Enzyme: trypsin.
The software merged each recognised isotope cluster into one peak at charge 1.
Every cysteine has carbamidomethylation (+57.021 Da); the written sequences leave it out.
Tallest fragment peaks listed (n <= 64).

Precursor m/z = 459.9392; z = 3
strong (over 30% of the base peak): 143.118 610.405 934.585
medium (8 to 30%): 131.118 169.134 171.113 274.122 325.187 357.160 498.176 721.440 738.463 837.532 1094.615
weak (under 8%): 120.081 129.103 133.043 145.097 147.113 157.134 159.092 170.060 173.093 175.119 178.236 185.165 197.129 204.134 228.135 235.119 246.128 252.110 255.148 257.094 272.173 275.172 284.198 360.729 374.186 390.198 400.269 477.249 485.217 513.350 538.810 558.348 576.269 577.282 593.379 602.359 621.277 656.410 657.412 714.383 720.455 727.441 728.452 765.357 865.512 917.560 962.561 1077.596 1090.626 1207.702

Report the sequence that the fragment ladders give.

Charge 3+ and m/z 459.9392 put the neutral mass of the precursor at 1376.796 Da.

Series: y; read from: C-terminus; start: water plus a proton (19.018):
y1 175.119: +156.101 = R
y2 272.173: +97.054 = P
y3 400.269: +128.096 = K
y4 513.350: +113.081 = L/I
y5 610.405: +97.055 = P
y6 738.463: +128.058 = Q
y7 837.532: +99.069 = V
y8 934.585: +97.053 = P
y9 1094.615: +160.030 = C(+57.02)
y10 1207.702: +113.087 = L/I
Subtract the last y ion from the whole peptide (MH+): 170.10 = a gap that fits A + V, or G + L/I (order open)

b series, reading in from the N-terminus, initial value a proton (1.007):
b2 171.113: +170.106 = a gap that fits A + V, or G + L/I (order open)
b3 284.198: +113.085 = L/I

Putting the steps together: <gap 170.106>LCPVQPLKPR. This is not a full sequence. Each L may be isoleucine.

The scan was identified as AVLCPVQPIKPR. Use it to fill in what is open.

170.106 = AV (calculated 170.106)
The peptide's calculated mass is 1376.796 Da.

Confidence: confident
Assignments: 175.119 [y1+], 272.173 [y2+], 400.269 [y3+], 513.350 [y4+], 610.405 [y5+], 738.463 [y6+], 837.532 [y7+], 934.585 [y8+], 1094.615 [y9+], 1207.702 [y10+], 171.113 [b2+], 284.198 [b3+], 255.148 [y2-NH3+], 593.379 [y5-NH3+], 721.440 [y6-NH3+], 917.560 [y8-NH3+], 1077.596 [y9-NH3+], 143.118 [a2+], 169.134 [internal PV-CO], 197.129 [internal PV], 228.135 [internal VQ], 246.128 [internal LC-CO], 274.122 [internal LC], 325.187 [internal PVQ], 357.160 [internal CPV], 485.217 [internal CPVQ], 133.043 [imm(C(cam))]